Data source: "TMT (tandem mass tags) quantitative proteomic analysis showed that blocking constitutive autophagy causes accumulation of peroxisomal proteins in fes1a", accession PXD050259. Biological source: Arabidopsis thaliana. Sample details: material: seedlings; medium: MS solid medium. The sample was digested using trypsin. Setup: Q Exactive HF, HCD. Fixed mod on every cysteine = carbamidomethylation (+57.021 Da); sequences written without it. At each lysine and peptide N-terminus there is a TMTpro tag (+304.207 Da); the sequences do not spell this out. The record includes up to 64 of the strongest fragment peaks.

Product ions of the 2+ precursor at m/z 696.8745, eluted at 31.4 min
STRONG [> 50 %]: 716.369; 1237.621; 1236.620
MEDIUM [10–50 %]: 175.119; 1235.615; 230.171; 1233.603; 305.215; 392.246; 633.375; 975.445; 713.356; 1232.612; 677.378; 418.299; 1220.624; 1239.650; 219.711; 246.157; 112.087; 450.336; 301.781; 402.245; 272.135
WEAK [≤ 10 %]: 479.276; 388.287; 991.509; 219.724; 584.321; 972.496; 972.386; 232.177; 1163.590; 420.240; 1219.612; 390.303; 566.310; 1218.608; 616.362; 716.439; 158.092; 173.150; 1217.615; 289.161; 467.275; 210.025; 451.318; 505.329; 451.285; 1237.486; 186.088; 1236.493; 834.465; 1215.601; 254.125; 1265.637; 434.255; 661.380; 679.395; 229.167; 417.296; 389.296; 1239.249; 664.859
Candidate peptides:
1. LSGDGQEINR - very high
Modified residues: only the fixed ones; Chemical formula: C51[13C]7H98N16[15N]2O21; Bonds covered: 6 of 9; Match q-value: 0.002; Measured neutral mass: 1391.734 Da; Order taken from the database: G3-D4, G5-E7
Peak assignments:
m/z 175.119: y1
m/z 289.161: y2
m/z 402.245: y3
m/z 716.369: y6
m/z 975.445: y9
m/z 418.299: b1
m/z 505.329: b2
m/z 677.378: b4
m/z 991.509: b7
m/z 158.092: y1-NH3
m/z 272.135: y2-NH3
m/z 390.303: a1
m/z 112.087: imm. R-NH3
m/z 305.215: intact tag